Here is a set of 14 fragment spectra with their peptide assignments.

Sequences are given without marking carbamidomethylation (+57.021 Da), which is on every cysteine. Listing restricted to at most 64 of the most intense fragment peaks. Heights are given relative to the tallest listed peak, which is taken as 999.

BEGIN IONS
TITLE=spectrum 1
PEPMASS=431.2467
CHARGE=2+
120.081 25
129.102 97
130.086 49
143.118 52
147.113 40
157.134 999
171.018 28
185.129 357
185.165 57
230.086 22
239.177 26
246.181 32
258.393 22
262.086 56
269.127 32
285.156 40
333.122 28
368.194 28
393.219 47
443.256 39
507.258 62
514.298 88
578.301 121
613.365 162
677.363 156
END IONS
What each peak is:
a2: 157.134
b2: 185.129
y6-CH4SO: 613.365
y6: 677.363
y5: 578.301
y1-H2O: 129.102
y5-CH4SO: 514.298
y4: 507.258
int. NM[Oxidation]: 262.086
y1-NH3: 130.086
y3: 393.219
y1: 147.113
int. VAN: 285.156
y2: 246.181
int. ANM[Oxidation]: 333.122
Peptide: ALVANM[Oxidation]VK
ID confidence: 99%
Order taken from the database: A1-L2

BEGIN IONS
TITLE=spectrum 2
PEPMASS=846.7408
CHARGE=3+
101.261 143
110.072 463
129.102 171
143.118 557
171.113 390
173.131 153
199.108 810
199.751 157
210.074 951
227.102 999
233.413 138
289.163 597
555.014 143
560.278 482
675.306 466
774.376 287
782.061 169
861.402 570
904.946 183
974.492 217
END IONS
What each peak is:
int. PE: 227.102
int. PE-CO: 199.108
y3: 289.163
y9: 861.402
a2: 143.118
y6: 560.278
y7: 675.306
imm. H: 110.072
b2: 171.113
y8: 774.376
y10: 974.492
Peptide: VAPETGGDLTHGGSPSTLSVDGVDGGR
ID confidence: 90%
Order taken from the database: V1-A2, P3-T17, G22-D24, G25-R27

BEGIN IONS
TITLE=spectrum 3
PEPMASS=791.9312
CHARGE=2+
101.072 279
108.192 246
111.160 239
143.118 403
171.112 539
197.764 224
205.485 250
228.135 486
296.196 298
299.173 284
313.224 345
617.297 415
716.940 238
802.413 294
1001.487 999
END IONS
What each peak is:
y10: 1001.487
b2: 171.112
b3: 228.135
y6: 617.297
a2: 143.118
int. GLQ: 299.173
imm. Q: 101.072
Peptide: GLGLQIAEALGEQGAR
ID confidence: 90%
Order taken from the database: G1-L2, L4-I6, A7-L10, G11-R16

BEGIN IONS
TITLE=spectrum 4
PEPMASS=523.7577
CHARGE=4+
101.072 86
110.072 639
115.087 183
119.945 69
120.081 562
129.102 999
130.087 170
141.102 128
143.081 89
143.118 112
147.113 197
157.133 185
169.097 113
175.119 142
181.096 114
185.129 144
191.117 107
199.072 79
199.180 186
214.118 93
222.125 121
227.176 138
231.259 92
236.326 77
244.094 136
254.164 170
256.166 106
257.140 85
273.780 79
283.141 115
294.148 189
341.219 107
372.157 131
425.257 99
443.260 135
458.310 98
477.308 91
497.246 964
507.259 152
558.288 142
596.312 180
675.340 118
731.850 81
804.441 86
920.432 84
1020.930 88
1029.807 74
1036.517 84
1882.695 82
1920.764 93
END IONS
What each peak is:
y1-H2O: 129.102
b4: 497.246
imm. H: 110.072
imm. F: 120.081
y1: 147.113
y2: 294.148
b5: 596.312
y1-NH3: 130.087
b2: 254.164
y4: 507.259
y4-CH4SO: 443.260
y6: 675.340
int. PAN: 283.141
int. VVG: 256.166
imm. Q: 101.072
b9: 1036.517
Peptide: RPQDVVGM[Oxidation]HFFSPANVM[Oxidation]K
ID confidence: 90%
Order taken from the database: R1-P2, Q3-D4, V6-H9, F10-S12, P13-A14, N15-V16

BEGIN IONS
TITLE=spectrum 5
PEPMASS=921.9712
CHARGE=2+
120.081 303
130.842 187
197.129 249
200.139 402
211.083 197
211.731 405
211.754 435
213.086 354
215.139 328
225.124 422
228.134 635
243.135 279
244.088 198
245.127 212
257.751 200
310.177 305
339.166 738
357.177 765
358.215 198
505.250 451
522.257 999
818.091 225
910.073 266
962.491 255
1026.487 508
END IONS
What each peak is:
y4: 522.257
b3: 357.177
b3-H2O: 339.166
int. LN: 228.134
int. PFLM[Oxidation]: 505.250
b2-H2O: 225.124
int. LN-CO: 200.139
int. PD: 213.086
a2: 215.139
y2: 310.177
imm. F: 120.081
b2: 243.135
int. PF: 245.127
int. LPF: 358.215
Peptide: ELNLFSLPFLM[Oxidation]PDYK
ID confidence: 90%
Order taken from the database: E1-L2, L4-M11, P12-D13, Y14-K15

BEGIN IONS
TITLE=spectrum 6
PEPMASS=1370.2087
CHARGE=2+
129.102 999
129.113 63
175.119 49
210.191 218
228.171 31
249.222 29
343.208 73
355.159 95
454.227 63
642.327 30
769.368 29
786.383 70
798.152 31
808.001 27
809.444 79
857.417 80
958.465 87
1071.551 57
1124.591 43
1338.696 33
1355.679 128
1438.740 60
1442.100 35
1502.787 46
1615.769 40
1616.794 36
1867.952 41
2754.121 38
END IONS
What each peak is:
int. PEQ: 355.159
y10: 958.465
y9: 857.417
b8: 809.444
y3: 343.208
y8: 786.383
int. PEQV: 454.227
imm. R: 129.113
y15-CH4SO: 1438.740
y11: 1071.551
y1: 175.119
b11: 1124.591
y6: 642.327
Peptide: AGVKPEQVSEVIM[Oxidation]GQVLTAGSGQNPAR
ID confidence: 90%
Order taken from the database: A1-V8, S9-V11, I12-V16, G20-S21, G22-N24, P25-A26

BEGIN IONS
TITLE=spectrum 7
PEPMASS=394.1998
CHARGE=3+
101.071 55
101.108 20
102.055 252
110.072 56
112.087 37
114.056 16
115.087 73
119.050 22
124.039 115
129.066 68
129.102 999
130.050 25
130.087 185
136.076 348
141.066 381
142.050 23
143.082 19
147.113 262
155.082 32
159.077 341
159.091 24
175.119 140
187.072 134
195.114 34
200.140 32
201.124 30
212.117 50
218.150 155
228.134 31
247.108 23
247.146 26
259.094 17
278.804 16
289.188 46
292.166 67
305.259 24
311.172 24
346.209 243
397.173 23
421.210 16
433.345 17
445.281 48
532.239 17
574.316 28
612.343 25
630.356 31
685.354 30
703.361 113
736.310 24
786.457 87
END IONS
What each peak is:
y1-H2O: 129.102
imm. Y: 136.076
a2: 159.077
y1: 147.113
imm. E: 102.055
y4: 346.209
y1-NH3: 130.087
y2: 218.150
b2: 187.072
y7: 703.361
int. AA-CO: 115.087
int. GA: 129.066
int. YK: 292.166
int. GA-CO: 101.071
y5: 445.281
y3: 289.188
y2-H2O: 200.140
int. VGA: 228.134
y2-NH3: 201.124
y7-H2O: 685.354
y6: 574.316
b6: 736.310
imm. K: 101.108
int. AA: 143.082
int. EE: 259.094
int. EYK: 421.210
Peptide: GEYKEEVGAAK
ID confidence: 99%
Order taken from the database: G1-E2, Y3-K4

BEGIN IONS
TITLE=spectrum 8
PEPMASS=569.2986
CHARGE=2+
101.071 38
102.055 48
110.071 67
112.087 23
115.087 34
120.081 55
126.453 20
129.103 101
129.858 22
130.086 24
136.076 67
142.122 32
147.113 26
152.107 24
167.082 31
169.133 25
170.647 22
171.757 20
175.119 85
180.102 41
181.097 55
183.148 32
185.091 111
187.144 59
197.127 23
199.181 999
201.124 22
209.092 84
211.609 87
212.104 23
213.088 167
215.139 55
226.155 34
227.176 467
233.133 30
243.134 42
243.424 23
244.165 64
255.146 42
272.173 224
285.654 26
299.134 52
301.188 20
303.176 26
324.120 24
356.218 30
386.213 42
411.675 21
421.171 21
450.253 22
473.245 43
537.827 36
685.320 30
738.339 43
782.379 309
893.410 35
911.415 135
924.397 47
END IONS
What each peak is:
a2: 199.181
b2: 227.176
y7: 782.379
y2: 272.173
int. PD: 213.088
y8: 911.415
int. PS: 185.091
y1: 175.119
int. IE-CO: 215.139
int. PSN: 299.134
imm. E: 102.055
y4: 473.245
y3: 386.213
y2-NH3: 255.146
int. IE: 243.134
y8-H2O: 893.410
int. PS-H2O: 167.082
y6: 685.320
b3: 356.218
y5 2+: 285.654
int. NP: 212.104
imm. R-NH3: 112.087
Peptide: LIEPDPSNPR
ID confidence: 99%
Order taken from the database: none

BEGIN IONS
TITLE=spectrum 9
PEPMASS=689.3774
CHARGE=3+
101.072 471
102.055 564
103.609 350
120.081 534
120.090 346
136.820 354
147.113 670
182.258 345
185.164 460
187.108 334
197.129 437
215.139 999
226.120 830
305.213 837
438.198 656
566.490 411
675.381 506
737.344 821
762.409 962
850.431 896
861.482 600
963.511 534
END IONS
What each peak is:
a2: 215.139
y7: 762.409
b8: 850.431
int. PQ: 226.120
y1: 147.113
int. PPNE: 438.198
y8: 861.482
a1: 102.055
imm. F: 120.081
y6: 675.381
imm. Q: 101.072
y3 2+: 197.129
int. VS: 187.108
Peptide: ELPPNEIGEIIVSGPQVFK
ID confidence: 90%
Order taken from the database: E1-G8, E9-I11, G14-Q16, V17-F18

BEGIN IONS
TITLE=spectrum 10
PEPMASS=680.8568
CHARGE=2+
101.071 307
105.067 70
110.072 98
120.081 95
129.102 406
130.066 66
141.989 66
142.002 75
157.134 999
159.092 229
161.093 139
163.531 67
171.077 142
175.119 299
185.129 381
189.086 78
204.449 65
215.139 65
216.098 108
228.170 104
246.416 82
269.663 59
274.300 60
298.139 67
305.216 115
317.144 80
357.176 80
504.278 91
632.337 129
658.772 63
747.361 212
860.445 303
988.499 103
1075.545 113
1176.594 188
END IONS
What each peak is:
a2: 157.134
b2: 185.129
imm. Q: 101.071
y7: 860.445
y1: 175.119
y6: 747.361
y10: 1176.594
int. TS-H2O: 171.077
int. TS-CO: 161.093
y5: 632.337
y9: 1075.545
int. SQ: 216.098
y8: 988.499
y4: 504.278
int. QLD: 357.176
int. TSQ: 317.144
int. TS: 189.086
int. IT: 215.139
Peptide: AITSQLDQITDR
ID confidence: 99%
Order taken from the database: A1-I2, I9-D11

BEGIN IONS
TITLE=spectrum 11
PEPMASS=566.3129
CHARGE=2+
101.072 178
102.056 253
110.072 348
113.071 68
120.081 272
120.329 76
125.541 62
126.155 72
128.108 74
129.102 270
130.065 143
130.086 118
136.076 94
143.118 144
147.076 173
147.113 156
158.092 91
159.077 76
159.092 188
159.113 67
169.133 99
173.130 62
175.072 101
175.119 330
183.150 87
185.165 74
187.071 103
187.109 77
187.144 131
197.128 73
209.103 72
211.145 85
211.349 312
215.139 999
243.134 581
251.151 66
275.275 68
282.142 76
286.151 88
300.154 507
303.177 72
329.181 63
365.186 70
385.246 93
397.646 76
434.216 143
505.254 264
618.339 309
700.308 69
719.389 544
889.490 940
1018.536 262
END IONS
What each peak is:
a2: 215.139
y8: 889.490
b2: 243.134
y6: 719.389
b3: 300.154
y1: 175.119
y5: 618.339
y4: 505.254
y9: 1018.536
imm. E: 102.056
imm. Q: 101.072
y3: 434.216
int. EG: 187.071
int. GLTL: 385.246
y1-NH3: 158.092
y2-NH3: 286.151
int. EG-CO: 159.077
b3-H2O: 282.142
y2: 303.177
Peptide: IEGLTLAMQR
ID confidence: 99%
Order taken from the database: none

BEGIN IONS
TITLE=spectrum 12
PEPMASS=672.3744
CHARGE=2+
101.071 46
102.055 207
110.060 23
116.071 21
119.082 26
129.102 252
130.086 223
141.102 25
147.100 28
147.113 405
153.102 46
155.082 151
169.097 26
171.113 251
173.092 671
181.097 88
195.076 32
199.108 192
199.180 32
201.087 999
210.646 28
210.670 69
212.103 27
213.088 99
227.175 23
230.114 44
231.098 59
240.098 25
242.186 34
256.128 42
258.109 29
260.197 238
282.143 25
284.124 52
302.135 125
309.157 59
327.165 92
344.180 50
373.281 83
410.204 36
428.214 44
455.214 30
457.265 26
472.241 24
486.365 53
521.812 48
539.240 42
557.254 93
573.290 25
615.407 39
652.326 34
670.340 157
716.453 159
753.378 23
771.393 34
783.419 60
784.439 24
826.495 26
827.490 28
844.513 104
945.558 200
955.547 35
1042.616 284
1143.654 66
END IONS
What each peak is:
b2: 201.087
a2: 173.092
y1: 147.113
y9: 1042.616
y1-H2O: 129.102
int. TP-CO: 171.113
y2: 260.197
y1-NH3: 130.086
imm. E: 102.055
y8: 945.558
int. TP: 199.108
y6: 716.453
int. PTQTEI: 670.340
b3: 302.135
y7: 844.513
int. ET-H2O: 213.088
int. PTQTE: 557.254
int. PTQ: 327.165
int. TP-H2O: 181.097
y3: 373.281
y10: 1143.654
int. PTQ-H2O: 309.157
int. ET: 231.098
y4: 486.365
b3-H2O: 284.124
int. TEI: 344.180
y9 2+: 521.812
imm. Q: 101.071
int. TPTQ: 428.214
int. TQ: 230.114
y5: 615.407
y2-H2O: 242.186
int. II-CO: 199.180
y7-NH3: 827.490
int. TQ-H2O: 212.103
int. TEII: 457.265
y7-H2O: 826.495
int. QTEI: 472.241
int. II: 227.175
Peptide: AETPTQTEIIIK
ID confidence: 99%
Order taken from the database: A1-E2

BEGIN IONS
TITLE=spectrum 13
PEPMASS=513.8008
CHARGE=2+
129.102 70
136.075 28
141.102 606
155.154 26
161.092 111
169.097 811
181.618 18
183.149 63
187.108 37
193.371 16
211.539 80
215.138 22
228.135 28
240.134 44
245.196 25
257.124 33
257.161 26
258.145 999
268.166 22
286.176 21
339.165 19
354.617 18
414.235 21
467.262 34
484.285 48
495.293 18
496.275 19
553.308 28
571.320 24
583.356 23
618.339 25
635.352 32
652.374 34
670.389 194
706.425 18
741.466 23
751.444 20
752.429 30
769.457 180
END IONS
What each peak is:
y3: 258.145
int. PA: 169.097
int. PA-CO: 141.102
b6: 670.389
b7: 769.457
y2: 161.092
b4: 484.285
b2-NH3: 240.134
int. VS: 187.108
b6-H2O: 652.374
b4-NH3: 467.262
int. QQ: 257.124
b7-NH3: 752.429
b5-H2O: 553.308
int. QV: 228.135
b2: 257.161
b5: 571.320
a7: 741.466
int. VPA: 268.166
int. VSV: 286.176
int. QVSV: 414.235
b7-H2O: 751.444
Peptide: KQQVSVVPAA
ID confidence: 99%
Order taken from the database: K1-Q2, Q3-V4

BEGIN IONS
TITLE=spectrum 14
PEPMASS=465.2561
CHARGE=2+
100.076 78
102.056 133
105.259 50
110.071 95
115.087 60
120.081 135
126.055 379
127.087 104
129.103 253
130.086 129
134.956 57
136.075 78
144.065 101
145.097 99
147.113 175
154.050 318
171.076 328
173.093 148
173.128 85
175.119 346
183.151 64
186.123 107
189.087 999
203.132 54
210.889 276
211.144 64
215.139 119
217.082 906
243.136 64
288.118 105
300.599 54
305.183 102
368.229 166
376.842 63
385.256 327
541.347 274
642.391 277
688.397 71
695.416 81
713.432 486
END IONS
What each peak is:
a2: 189.087
b2: 217.082
y7: 713.432
y1: 175.119
y3: 385.256
y6: 642.391
y5: 541.347
y3-NH3: 368.229
int. AT: 173.093
imm. E: 102.056
b3: 288.118
int. AT-CO: 145.097
y7-H2O: 695.416
int. PL-CO: 183.151
int. PL: 211.144
Peptide: SEATGVPLR
ID confidence: 99%
Order taken from the database: S1-E2, G5-V6, P7-L8

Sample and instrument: Sampled organism(s): Cupriavidus necator H16. Proteins were subjected to digestion with trypsin. Measurements were performed with Q Exactive HF as the instrument. Note that fragments of known charge are reported as if singly charged.